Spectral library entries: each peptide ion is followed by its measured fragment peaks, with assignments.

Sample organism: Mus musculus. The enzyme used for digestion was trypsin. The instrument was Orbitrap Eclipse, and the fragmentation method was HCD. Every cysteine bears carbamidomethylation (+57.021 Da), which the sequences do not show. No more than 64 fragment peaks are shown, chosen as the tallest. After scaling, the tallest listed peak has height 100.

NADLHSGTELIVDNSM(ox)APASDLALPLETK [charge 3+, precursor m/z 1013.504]
110.071; 7 "H immonium" / 129.102; 13 "y1-H2O" / 136.075; 7 / 141.102; 8 "AP-CO internal" / 147.113; 6 "y1"
169.097; 11 "AP internal" / 181.660; 15 / 183.149; 10 "LP-CO internal" / 186.087; 7 "b2" / 211.144; 10 "LP internal"
240.133; 5 "APA internal" / 248.160; 14 "y2" / 256.127; 6 "PAS internal" / 299.098; 8 "DNS-H2O internal" / 301.115; 6 "b3"
317.112; 5 "DNS internal" / 329.144; 5 "VDN internal" / 340.187; 19 "PLE internal" / 353.145; 5 / 359.193; 15 "y3-H2O"
371.157; 23 "PASD internal" / 377.203; 7 "y3" / 423.225; 5 / 441.236; 11 "PLET internal" / 456.249; 5
466.225; 5 / 484.242; 6 "PASDL internal" / 490.289; 7 "y4" / 519.751; 6 "b10 2+" / 523.260; 7 "a5"
537.270; 6 / 551.257; 14 "b5" / 555.279; 15 "PASDLA internal" / 569.330; 10 "y5-H2O" / 587.234; 5
587.340; 100 "y5" / 625.295; 6 / 627.854; 5 "y12 2+" / 638.290; 7 "b6" / 668.358; 13
695.312; 5 "b7" / 700.424; 17 "y6" / 738.381; 5 / 739.393; 5 / 771.461; 11 "y7"
798.130; 9 / 884.552; 5 "y8" / 895.632; 5 / 907.388; 8 "b9-H2O" / 915.477; 5
925.405; 25 "b9" / 937.522; 8 / 982.009; 6 / 1010.493; 5 "a10" / 1020.485; 6
1021.475; 5 / 1038.488; 41 "b10" / 1086.608; 9 "y10" / 1101.394; 5 / 1134.559; 7
1151.571; 23 "b11" / 1250.636; 11 "b12" / 1254.696; 23 "y12" / 1325.732; 5 "y13"
Confidence: secure, 99%

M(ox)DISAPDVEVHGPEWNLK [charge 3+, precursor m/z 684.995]
110.071; 16 "H immonium" / 120.080; 14 / 129.102; 38 "y1-H2O" / 130.086; 11 "y1-NH3" / 136.075; 14
147.112; 20 "y1" / 181.658; 24 / 191.084; 11 / 199.071; 19 "b2-CH4SO" / 201.123; 17
213.087; 32 / 217.064; 22 / 229.117; 9 / 245.058; 10 "b2-H2O" / 260.197; 17 "y2"
263.069; 87 "b2" / 284.124; 20 "APD internal" / 284.160; 25 / 294.144; 11 / 312.155; 45 "b3-CH4SO"
348.157; 13 "a3" / 353.146; 8 / 358.143; 8 "b3-H2O" / 374.239; 15 "y3" / 376.154; 61 "b3"
441.199; 31 "PDVE internal" / 452.216; 8 / 470.222; 9 "b5-CH4SO" / 490.751; 11 "y8 2+" / 491.253; 16
540.269; 14 "PDVEV internal" / 560.319; 18 "y4" / 583.260; 9 / 605.686; 9 / 611.065; 13
630.789; 11 / 631.285; 14 / 636.323; 14 / 637.390; 9 / 654.343; 9 "y11 2+"
654.841; 19 / 677.328; 12 "PDVEVH internal" / 734.353; 10 / 751.874; 9 / 760.381; 40 "y13 2+"
760.882; 100 / 786.411; 21 "y6" / 796.399; 22 / 831.418; 8 / 835.393; 15
839.417; 12 "y15 2+" / 839.917; 38 / 843.435; 56 "y7" / 869.439; 9 / 896.455; 10
906.436; 9 / 956.475; 18 / 963.472; 9 "y8-NH3" / 980.493; 40 "y8" / 981.497; 44 "y8 isotope"
1079.560; 13 "y9" / 1080.563; 14 "y9 isotope" / 1126.582; 15 / 1209.601; 16
Confidence: secure, 99%

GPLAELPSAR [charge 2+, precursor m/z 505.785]
84.044; 5 "E-H2O immonium" / 84.081; 23 / 85.011; 7 / 86.096; 79 "L/I immonium" / 92.017; 6
101.071; 4 / 102.055; 5 "E immonium" / 110.071; 8 / 115.087; 4 / 120.081; 16
127.086; 74 "a2" / 129.102; 55 / 129.112; 5 "R immonium" / 130.086; 12 / 133.086; 4
136.075; 11 / 141.102; 6 / 143.118; 13 / 147.113; 20 / 155.081; 89 "b2"
155.095; 5 / 159.092; 10 / 159.113; 8 / 160.042; 7 / 173.128; 4
175.119; 22 "y1" / 176.020; 7 / 178.053; 33 / 183.149; 14 "PL-CO internal" / 185.129; 5 "LA internal"
187.108; 7 / 210.025; 15 / 211.144; 6 "PL internal" / 213.088; 5 / 226.119; 8
240.171; 10 "a3" / 246.181; 5 / 250.156; 5 "b3-H2O" / 268.166; 24 "b3" / 271.026; 8
311.208; 10 "a4" / 312.125; 5 / 333.191; 10 "y3" / 339.202; 9 "b4" / 400.219; 5
413.215; 16 "y4-NH3" / 430.241; 46 "y4" / 442.243; 6 / 468.246; 5 "b5" / 477.773; 7
488.770; 7 / 543.325; 39 "y5" / 544.327; 42 / 575.780; 8 / 576.300; 4
620.345; 5 / 649.308; 24 / 655.361; 7 / 672.368; 33 "y6" / 673.370; 66
743.406; 43 "y7" / 744.407; 100 / 856.485; 12 "y8" / 857.490; 47
Confidence: secure, 99%

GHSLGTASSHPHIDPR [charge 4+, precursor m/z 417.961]
110.071; 18 "H immonium" / 120.080; 3 / 122.071; 2 / 129.102; 15 / 130.086; 2
131.081; 2 / 136.075; 4 / 143.118; 2 / 145.096; 2 / 147.112; 3
158.093; 2 "y1-NH3" / 166.061; 2 / 167.093; 5 "a2" / 173.128; 6 / 175.118; 15 "y1"
178.061; 5 / 181.658; 4 / 184.108; 3 / 187.107; 3 / 195.087; 14 "b2"
207.124; 3 "HP-CO internal" / 225.098; 3 "HS internal" / 225.627; 2 / 235.118; 10 "HP internal" / 244.165; 2
254.137; 6 / 254.162; 2 "y2-H2O" / 255.145; 5 "y2-NH3" / 264.109; 6 "b3-H2O" / 272.172; 100 "y2"
276.109; 2 / 282.119; 7 "b3" / 289.656; 4 / 294.120; 2 "SSH-H2O internal" / 312.129; 3 "SSH internal"
326.159; 3 / 348.165; 2 / 366.177; 6 "HID internal" / 367.699; 2 "y6 2+" / 377.196; 2 "b4-H2O"
378.190; 2 / 379.862; 3 / 383.169; 2 "ASSH internal" / 395.205; 2 "b4" / 406.529; 2
434.213; 2 "b5-H2O" / 452.226; 6 "b5" / 463.231; 21 "PHID internal" / 474.755; 3 / 506.752; 2
517.256; 2 / 523.259; 2 "y9 2+" / 535.264; 7 "b6-H2O" / 553.271; 3 "b6" / 554.267; 3
570.774; 4 / 582.279; 3 / 651.308; 2 / 658.382; 2 / 687.322; 3
734.396; 10 "y6" / 774.353; 9 / 845.388; 5 / 985.451; 2
Confidence: secure, 99%

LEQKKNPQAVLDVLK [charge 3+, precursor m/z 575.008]
101.071; 7 "Q immonium" / 110.071; 11 / 120.080; 12 / 129.102; 46 "y1-H2O" / 130.086; 16 "y1-NH3"
136.075; 21 / 143.117; 9 / 144.076; 25 / 147.112; 26 "y1" / 159.092; 10
160.042; 10 / 175.118; 22 / 177.102; 40 / 178.053; 49 / 186.086; 12
187.108; 7 / 187.144; 24 / 200.139; 9 / 201.123; 7 / 204.135; 7
210.025; 18 / 215.138; 29 "a2" / 228.098; 11 / 240.098; 8 / 240.133; 9
243.134; 19 "b2" / 244.165; 13 / 256.093; 19 / 260.197; 10 "y2" / 272.171; 20
273.119; 35 / 290.186; 100 / 301.114; 24 / 301.188; 9 / 318.181; 18
359.266; 9 "y3" / 371.191; 8 "b3" / 428.255; 7 / 447.224; 9 / 472.287; 20
491.799; 10 "y9 2+" / 518.774; 7 / 534.183; 8 / 543.865; 7 / 571.356; 29
587.375; 8 "y5" / 634.332; 9 / 682.879; 20 "b12 2+" / 686.386; 33 / 690.370; 13
724.402; 9 "b6-NH3" / 732.430; 10 "y13-NH3 2+" / 740.930; 9 / 741.429; 18 "b6" / 747.885; 19
748.386; 51 / 757.480; 14 "y7" / 798.443; 7 / 805.441; 9 / 809.924; 13
849.445; 97 / 883.494; 13 / 884.506; 18 / 978.481; 8
Confidence: secure, 99%

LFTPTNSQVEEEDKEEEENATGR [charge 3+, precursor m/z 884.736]
120.081; 44 "F immonium" / 129.102; 31 / 171.112; 14 "TP-CO internal" / 175.119; 15 "y1" / 181.097; 11 "TP-H2O internal"
181.658; 16 / 199.107; 17 "TP internal" / 216.098; 13 "TN internal" / 233.165; 100 "a2" / 244.166; 12
249.123; 14 "FT internal" / 261.160; 61 "b2" / 288.204; 39 / 295.141; 11 "PTN-H2O internal" / 313.151; 15 "PTN internal"
333.189; 10 "y3" / 362.207; 10 "b3" / 518.267; 25 "y5" / 567.202; 12 / 581.772; 11 "y10 2+"
585.619; 12 / 639.784; 11 / 647.312; 21 "y6" / 670.353; 11 / 736.608; 10
744.264; 11 / 757.558; 14 / 757.768; 10 / 758.604; 14 / 764.337; 14 "y20 3+"
776.353; 30 "y7" / 792.353; 13 / 797.575; 11 / 798.349; 11 / 809.680; 10
818.479; 17 / 828.912; 12 / 832.441; 11 / 832.855; 11 "y14 2+" / 833.357; 14 "y14 2+ isotope"
862.464; 11 / 882.389; 12 "y15 2+" / 882.879; 11 / 905.399; 31 "y8" / 937.901; 13 "y16-NH3 2+"
989.928; 15 "y17 2+" / 990.428; 22 "y17 2+ isotope" / 1016.533; 27 / 1034.438; 35 "y9" / 1046.951; 20 "y18 2+"
1097.474; 18 "y19 2+" / 1097.973; 27 "y19 2+ isotope" / 1103.555; 16 / 1137.485; 10 "y20-NH3 2+" / 1146.001; 31 "y20 2+"
1146.502; 54 "y20 2+ isotope" / 1162.535; 32 "y10" / 1196.542; 10 / 1197.025; 17 / 1271.670; 13
1277.563; 19 "y11" / 1406.605; 13 "y12" / 1535.647; 12 "y13" / 1664.664; 13
Confidence: secure, 99%